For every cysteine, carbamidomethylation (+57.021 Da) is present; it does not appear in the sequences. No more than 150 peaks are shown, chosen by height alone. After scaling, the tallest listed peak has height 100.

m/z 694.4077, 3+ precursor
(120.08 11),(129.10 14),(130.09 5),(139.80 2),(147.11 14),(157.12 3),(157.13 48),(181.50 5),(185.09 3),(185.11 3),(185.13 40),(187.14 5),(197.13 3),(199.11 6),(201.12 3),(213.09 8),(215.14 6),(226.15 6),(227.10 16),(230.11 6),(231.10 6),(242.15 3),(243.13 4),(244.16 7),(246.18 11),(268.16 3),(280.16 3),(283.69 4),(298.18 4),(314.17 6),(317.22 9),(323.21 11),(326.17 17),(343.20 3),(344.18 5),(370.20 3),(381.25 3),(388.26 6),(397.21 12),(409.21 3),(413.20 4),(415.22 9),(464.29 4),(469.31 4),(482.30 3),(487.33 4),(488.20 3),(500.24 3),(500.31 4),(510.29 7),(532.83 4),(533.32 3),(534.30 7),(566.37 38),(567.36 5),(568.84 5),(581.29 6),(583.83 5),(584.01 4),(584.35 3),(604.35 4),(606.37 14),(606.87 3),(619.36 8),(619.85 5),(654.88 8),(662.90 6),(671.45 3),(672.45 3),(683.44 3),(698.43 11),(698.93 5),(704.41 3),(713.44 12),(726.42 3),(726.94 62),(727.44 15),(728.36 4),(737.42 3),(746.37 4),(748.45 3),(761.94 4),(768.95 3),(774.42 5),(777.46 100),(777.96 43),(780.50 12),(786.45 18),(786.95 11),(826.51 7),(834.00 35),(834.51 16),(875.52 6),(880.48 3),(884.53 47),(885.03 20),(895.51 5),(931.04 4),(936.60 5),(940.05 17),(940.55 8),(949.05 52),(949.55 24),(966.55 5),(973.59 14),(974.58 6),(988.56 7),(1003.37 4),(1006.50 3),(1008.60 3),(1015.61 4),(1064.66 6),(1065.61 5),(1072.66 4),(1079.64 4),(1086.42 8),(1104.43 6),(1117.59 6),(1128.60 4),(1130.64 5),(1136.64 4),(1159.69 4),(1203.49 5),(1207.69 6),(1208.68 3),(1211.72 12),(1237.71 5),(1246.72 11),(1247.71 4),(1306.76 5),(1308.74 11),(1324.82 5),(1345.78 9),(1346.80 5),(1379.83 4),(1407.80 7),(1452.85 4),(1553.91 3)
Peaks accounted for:
147.11,y1 +K
246.18,y2 +V
317.22,y3 +A
388.26,y4 +A
487.33,y5 +V
244.16,y5++
683.44,y7 +PV
780.50,y8 +P
936.60,y9 +R
1064.66,y10 +Q
532.83,y10++
1211.72,y11 +F
606.37,y11++
1324.82,y12 +L
662.90,y12++
698.43,y13++ +A
1452.85,y14 +G
726.94,y14++
1553.91,y15 +T
777.46,y15++
834.00,y16++ +L
884.53,y17++ +T
949.05,y18++ +E
185.13,b2 +AL
314.17,b3 +E
415.22,b4 +T
129.10,y1-H2O
130.09,y1-NH3
768.95,y15-NH3++
875.52,y17-H2O++
940.05,y18-H2O++
397.21,b4-H2O
510.29,b5-H2O
1128.60,b11-NH3
157.13,a2
187.14,int. TL-CO
197.13,int. PV
213.09,int. ET-H2O
215.14,int. TL
230.11,int. TGA
231.10,int. ET
242.15,int. GAL
243.13,int. LE
326.17,int. LET-H2O
343.20,int. LTGA
344.18,int. LET
464.29,int. PPVVA
120.08,immonium F
606.87,y11++ M+1
698.93,y13++ M+1
727.44,y14++ M+1
777.96,y15++ M+1
834.51,y16++ M+1
885.03,y17++ M+1
940.55,y18-H2O++ M+1
949.55,y18++ M+1
Rank 1: ALETLTGALFQRPPVVAAVK
Probability correct: 0.99
Elemental formula: C96H161N25O26; Calculated mass: 2080.2045 Da; Share of listed intensity explained: 64%; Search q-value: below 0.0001; From protein: rRNA pseudouridine synthase (TGME49_214210, A0A125YRK1); Position in protein: 164-183; Protein's organism: Toxoplasma gondii; Measured neutral mass: 2080.201 Da; Residues whose order the peaks leave open: A1-L2, P14-V15

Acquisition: This sample is of Toxoplasma gondii ME49 origin. Experimental condition: strain: ME49; extract: in-gel tryptic digest. Protein cleavage by trypsin. Mass spectrometer: Orbitrap Eclipse.